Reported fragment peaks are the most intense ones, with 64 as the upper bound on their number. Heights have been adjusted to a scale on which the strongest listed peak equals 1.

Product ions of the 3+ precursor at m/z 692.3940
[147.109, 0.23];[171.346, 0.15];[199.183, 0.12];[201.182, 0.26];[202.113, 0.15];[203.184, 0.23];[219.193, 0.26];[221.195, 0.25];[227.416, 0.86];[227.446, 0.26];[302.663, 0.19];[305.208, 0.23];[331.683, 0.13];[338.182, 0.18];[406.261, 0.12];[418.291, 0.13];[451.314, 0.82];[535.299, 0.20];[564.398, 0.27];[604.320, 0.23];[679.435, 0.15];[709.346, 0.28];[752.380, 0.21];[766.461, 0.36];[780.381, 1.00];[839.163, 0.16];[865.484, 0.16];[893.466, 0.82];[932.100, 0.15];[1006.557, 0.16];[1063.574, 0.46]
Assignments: y1 +K(+304.21) = 451.314 | y2 +L = 564.398 | y3 +D = 679.435 | y4 +S = 766.461 | b1 +(+304.21)-T = 406.261 | b2 +E = 535.299 | b3 +C(+71.04) = 709.346 | b4 +A = 780.381 | b5 +L = 893.466 | b6 +L = 1006.557 | b7 +G = 1063.574
Peptide: (+304.21)-TEC(+71.04)ALLGFVSDLK(+304.21)
How sure: 90%
Molecular formula: C79[13C]14H155N21[15N]2O27S; Theoretical neutral mass: 2074.1594 Da; Error: +0.4 ppm; Backbone bonds with an ion: 11 of 12; Organism: Capra hircus; Order not fixed by the main ion series: F8-V9

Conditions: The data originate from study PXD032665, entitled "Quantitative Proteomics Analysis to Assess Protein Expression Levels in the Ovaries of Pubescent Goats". Sample source (organism): Capra hircus. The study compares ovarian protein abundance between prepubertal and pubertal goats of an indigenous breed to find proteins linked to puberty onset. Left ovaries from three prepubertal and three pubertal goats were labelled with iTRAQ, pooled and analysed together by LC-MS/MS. Recorded for this sample: strain: Anhui white goat; material: ovary; itraq mix: prepubertal and pubertal ovaries. Protein digestion was performed with trypsin. Spectrometer: Q Exactive HF.